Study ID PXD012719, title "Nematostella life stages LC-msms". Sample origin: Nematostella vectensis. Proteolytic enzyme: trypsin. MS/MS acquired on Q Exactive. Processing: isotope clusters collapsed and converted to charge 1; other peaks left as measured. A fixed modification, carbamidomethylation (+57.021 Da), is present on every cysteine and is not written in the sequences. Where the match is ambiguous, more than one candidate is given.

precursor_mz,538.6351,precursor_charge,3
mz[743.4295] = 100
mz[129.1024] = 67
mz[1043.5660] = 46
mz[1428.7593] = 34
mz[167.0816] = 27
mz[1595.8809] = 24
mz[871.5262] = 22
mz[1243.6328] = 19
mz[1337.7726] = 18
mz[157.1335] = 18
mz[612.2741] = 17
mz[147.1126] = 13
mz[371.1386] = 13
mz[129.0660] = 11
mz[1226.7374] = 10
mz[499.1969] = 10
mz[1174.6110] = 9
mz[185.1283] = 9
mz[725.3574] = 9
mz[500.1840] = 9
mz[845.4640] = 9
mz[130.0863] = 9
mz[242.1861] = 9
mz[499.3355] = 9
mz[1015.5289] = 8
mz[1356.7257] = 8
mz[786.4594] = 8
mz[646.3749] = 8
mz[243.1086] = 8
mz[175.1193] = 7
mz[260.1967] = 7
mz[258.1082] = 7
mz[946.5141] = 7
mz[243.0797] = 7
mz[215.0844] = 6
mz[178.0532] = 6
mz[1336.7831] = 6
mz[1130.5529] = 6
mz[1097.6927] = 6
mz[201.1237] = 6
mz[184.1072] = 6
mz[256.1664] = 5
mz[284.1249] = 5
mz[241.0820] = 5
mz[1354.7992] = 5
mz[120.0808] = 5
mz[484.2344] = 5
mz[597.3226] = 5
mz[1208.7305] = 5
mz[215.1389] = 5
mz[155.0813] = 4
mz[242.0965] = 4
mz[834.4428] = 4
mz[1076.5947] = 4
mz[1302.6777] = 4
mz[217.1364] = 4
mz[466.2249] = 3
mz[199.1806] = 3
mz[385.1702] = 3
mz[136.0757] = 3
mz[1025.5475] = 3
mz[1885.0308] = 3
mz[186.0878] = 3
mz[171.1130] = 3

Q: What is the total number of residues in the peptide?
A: The peptide is 14 residues long.

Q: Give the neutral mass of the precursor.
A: Multiplying (m/z − 1.00728) by 3 gives a neutral mass of 1612.883 Da.

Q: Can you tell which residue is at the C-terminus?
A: It is lysine (K).

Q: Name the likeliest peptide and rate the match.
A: QMQEILKPGETVLK
Reliability: 99%

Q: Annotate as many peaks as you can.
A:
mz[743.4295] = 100 y7
mz[129.1024] = 67 y1-H2O
mz[1043.5660] = 46 ?
mz[1428.7593] = 34 ?
mz[167.0816] = 27 ?
mz[1595.8809] = 24 ?
mz[871.5262] = 22 y8
mz[1243.6328] = 19 ?
mz[1337.7726] = 18 y12-NH3
mz[157.1335] = 18 ?
mz[612.2741] = 17 b5-H2O
mz[147.1126] = 13 y1
mz[371.1386] = 13 b3-NH3
mz[129.0660] = 11 ?
mz[1226.7374] = 10 y11
mz[499.1969] = 10 b4-H2O
mz[1174.6110] = 9 ?
mz[185.1283] = 9 ?
mz[725.3574] = 9 b6-H2O
mz[500.1840] = 9 b4-NH3
mz[845.4640] = 9 ?
mz[130.0863] = 9 y1-NH3
mz[242.1861] = 9 y2-H2O
mz[499.3355] = 9 ?
mz[1015.5289] = 8 ?
mz[1356.7257] = 8 ?
mz[786.4594] = 8 ?
mz[646.3749] = 8 y6
mz[243.1086] = 8 ?
mz[175.1193] = 7 ?
mz[260.1967] = 7 y2
mz[258.1082] = 7 ?
mz[946.5141] = 7 ?
mz[243.0797] = 7 b2-NH3
mz[215.0844] = 6 ?
mz[178.0532] = 6 ?
mz[1336.7831] = 6 y12-H2O
mz[1130.5529] = 6 ?
mz[1097.6927] = 6 y10
mz[201.1237] = 6 ?
mz[184.1072] = 6 ?
mz[256.1664] = 5 ?
mz[284.1249] = 5 PGE internal
mz[241.0820] = 5 ?
mz[1354.7992] = 5 y12
mz[120.0808] = 5 ?
mz[484.2344] = 5 ?
mz[597.3226] = 5 PGETVL internal
mz[1208.7305] = 5 y11-H2O
mz[215.1389] = 5 ?
mz[155.0813] = 4 ?
mz[242.0965] = 4 b2-H2O
mz[834.4428] = 4 ?
mz[1076.5947] = 4 ?
mz[1302.6777] = 4 ?
mz[217.1364] = 4 ?
mz[466.2249] = 3 ?
mz[199.1806] = 3 ?
mz[385.1702] = 3 PGET internal
mz[136.0757] = 3 ?
mz[1025.5475] = 3 b9
mz[1885.0308] = 3 ?
mz[186.0878] = 3 ?
mz[171.1130] = 3 ?

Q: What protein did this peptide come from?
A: CD2 antigen cytoplasmic tail-binding protein 2 (NEMVEDRAFT_v1g182369, A7RV94), residues 148 to 161.